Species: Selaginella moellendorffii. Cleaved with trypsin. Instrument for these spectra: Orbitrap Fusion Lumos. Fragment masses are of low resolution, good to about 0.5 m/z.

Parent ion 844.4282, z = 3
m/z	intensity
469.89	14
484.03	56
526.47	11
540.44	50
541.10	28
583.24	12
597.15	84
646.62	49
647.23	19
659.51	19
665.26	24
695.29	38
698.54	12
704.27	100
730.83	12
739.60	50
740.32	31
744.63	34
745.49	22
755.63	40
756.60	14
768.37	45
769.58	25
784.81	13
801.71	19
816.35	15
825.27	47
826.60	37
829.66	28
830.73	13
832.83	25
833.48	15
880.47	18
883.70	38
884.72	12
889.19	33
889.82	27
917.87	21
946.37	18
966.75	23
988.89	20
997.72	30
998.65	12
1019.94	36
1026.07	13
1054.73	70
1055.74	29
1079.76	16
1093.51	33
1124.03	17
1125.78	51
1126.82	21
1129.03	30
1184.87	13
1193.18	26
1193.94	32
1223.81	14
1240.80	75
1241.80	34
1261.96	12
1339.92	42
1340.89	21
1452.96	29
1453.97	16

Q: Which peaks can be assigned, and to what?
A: 698.54 (y6); 755.63 (y7 +G); 826.60 (y8 +A); 883.70 (y9 +G); 997.72 (y10 +N); 1054.73 (y11 +G); 1125.78 (y12 +A); 1240.80 (y13 +D); 1339.92 (y14 +V); 1452.96 (y15 +L); 1124.03 (y22²⁺); 829.66 (b7); 966.75 (b8 +H); 484.03 (b8²⁺); 1079.76 (b9 +I); 540.44 (b9²⁺); 597.15 (b10²⁺ +L); 646.62 (b11²⁺ +V); 704.27 (b12²⁺ +D); 739.60 (b13²⁺ +A); 768.37 (b14²⁺ +G); 825.27 (b15²⁺ +N); 889.19 (b17²⁺ +GA); 917.87 (b18²⁺ +G); 946.37 (b19²⁺ +G); 1019.94 (b20²⁺ +F); 1093.51 (b21²⁺ +F); 1129.03 (b22²⁺ +A); 730.83 (b13-H2O²⁺); 816.35 (b15-H2O²⁺); 801.71 (y23³⁺ or a7); 756.60 (y7 isotope); 830.73 (b7 isotope); 884.72 (y9 isotope); 998.65 (y10 isotope); 1055.74 (y11 isotope); 1126.82 (y12 isotope); 1241.80 (y13 isotope); 1340.89 (y14 isotope); 1453.97 (y15 isotope)

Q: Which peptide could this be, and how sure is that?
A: ERPLEGFHILVDAGNGAGGFFAEK, probability 0.99

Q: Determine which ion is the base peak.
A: m/z 704.27: b12²⁺, the first 12 residues (ERPLEGFHILVD), charge 2+.

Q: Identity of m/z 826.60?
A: The signal at m/z 826.60 is annotated y8: the last 8 residues (AGGFFAEK), charge 1+.

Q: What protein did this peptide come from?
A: phosphoglucomutase (alpha-D-glucose-1,6-bisphosphate-dependent) (SELMODRAFT_118454, D8SJK1), residues 205 to 228 (shared; other genes: 1).

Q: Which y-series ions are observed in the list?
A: y6, y7, y8, y9, y10, y11, y12, y13, y14, y15 and y22.